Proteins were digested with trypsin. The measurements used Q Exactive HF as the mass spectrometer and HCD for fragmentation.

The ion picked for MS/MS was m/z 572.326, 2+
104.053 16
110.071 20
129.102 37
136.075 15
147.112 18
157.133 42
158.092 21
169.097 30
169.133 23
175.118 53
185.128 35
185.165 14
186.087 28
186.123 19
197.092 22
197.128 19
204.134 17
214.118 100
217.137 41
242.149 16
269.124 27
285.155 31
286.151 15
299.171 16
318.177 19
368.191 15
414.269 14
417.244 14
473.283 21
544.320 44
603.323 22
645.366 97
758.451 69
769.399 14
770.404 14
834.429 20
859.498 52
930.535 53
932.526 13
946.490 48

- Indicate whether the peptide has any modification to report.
  No modifications to list.

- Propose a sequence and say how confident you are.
  VNATLTAAVQR [99%]

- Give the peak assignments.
  y_1-NH3 at 158.092; y_1 at 175.118; internal-NA at 186.087; a_2 at 186.123; b_2-NH3 at 197.092; b_2 at 214.118; internal-AAV at 242.149; b_3 at 285.155; y_2-NH3 at 286.151; internal-AVQ at 299.171; b_4-H2O at 368.191; y_4 at 473.283; y_5 at 544.320; y_6 at 645.366; y_7 at 758.451; y_8 at 859.498; y_9 at 930.535